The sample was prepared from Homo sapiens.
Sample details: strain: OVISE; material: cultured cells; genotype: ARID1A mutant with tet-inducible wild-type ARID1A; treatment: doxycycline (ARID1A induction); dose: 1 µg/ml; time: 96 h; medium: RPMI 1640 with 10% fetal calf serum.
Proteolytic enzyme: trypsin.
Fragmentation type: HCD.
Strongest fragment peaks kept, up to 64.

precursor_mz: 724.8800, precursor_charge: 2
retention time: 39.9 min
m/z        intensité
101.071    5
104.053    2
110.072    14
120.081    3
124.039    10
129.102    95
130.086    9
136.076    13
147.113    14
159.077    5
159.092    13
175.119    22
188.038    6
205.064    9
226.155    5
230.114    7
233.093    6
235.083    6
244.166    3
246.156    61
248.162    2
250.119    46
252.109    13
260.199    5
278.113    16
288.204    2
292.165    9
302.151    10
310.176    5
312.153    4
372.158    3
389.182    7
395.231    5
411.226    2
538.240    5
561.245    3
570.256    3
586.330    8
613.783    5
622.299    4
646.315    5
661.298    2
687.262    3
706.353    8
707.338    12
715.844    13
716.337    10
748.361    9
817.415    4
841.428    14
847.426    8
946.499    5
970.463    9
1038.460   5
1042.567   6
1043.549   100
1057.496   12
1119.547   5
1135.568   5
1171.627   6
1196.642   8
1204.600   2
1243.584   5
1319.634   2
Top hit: NYKPVVQTTGN[Deamidated]AR (90%); or NYKPVVQ[Deamidated]TTGNAR (5%)
Modifications: deamidation on N11 | Precursor error: +2.4 ppm | Matched intensity: 45% | Bond coverage: 7 of 12 | Organism: Homo sapiens | Observed mass: 1447.745 Da | Stretches of unproven order: N1-Y2, Q7-N11
Fragment matches under the best match: 101.071 is Imm-Q; 136.076 is Imm-Y; 159.077 is TG internal; 175.119 is y1; 226.155 is KP internal; 230.114 is QT internal; 246.156 is y2; 250.119 is a2; 278.113 is b2; 292.165 is YK internal; 389.182 is b3-17; 586.330 is y11(2+); 748.361 is y7; 847.426 is y8; 946.499 is y9; 1043.549 is y10